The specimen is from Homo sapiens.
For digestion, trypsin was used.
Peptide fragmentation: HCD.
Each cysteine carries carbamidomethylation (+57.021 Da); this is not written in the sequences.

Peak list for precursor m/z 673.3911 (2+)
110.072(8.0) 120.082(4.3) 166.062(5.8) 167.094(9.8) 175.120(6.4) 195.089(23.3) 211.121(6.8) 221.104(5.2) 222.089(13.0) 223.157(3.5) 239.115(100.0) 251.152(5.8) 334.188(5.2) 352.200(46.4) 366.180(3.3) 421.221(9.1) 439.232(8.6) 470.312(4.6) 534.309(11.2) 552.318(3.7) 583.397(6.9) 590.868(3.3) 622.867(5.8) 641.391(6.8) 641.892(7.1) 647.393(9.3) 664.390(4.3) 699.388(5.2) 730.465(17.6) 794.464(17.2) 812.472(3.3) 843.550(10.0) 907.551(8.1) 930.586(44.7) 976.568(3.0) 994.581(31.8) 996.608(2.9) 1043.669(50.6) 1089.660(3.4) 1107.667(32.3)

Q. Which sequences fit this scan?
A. THLSLFIVIM[+15.9949]R
Estimated confidence: secure

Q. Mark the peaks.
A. 110.072 -> immonium H | 120.082 -> immonium F | 175.120 -> y(1) | 211.121 -> a(2) | 221.104 -> b(2)-H2O | 223.157 -> internal HL-CO | 239.115 -> b(2) | 251.152 -> internal HL | 334.188 -> b(3)-H2O | 352.200 -> b(3) | 421.221 -> b(4)-H2O | 439.232 -> b(4) | 470.312 -> y(4)-CH4SO | 534.309 -> y(4) | 552.318 -> b(5) | 583.397 -> y(5)-CH4SO | 590.868 -> y(10)-CH4SO 2+ | 622.867 -> y(10) 2+ | 641.391 -> prec-CH4SO 2+ | 641.892 -> prec-CH4SO 2+ M+1 | 647.393 -> y(5) | 664.390 -> prec-H2O 2+ | 699.388 -> b(6) | 730.465 -> y(6)-CH4SO | 794.464 -> y(6) | 812.472 -> b(7) | 843.550 -> y(7)-CH4SO | 907.551 -> y(7) | 930.586 -> y(8)-CH4SO | 976.568 -> y(8)-H2O | 994.581 -> y(8) | 1043.669 -> y(9)-CH4SO | 1089.660 -> y(9)-H2O | 1107.667 -> y(9)

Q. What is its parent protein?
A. TNF receptor-associated factor 1 (TRAF1, Q13077), residues 320 to 330.

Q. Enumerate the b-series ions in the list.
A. b2, b3, b4, b5, b6 and b7.

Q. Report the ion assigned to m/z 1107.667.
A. The ion y(9) accounts for m/z 1107.667: the last 9 residues (LSLFIVIMR), charge 1+.

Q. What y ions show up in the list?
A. y1, y4, y5, y6, y7, y8, y9 and y10.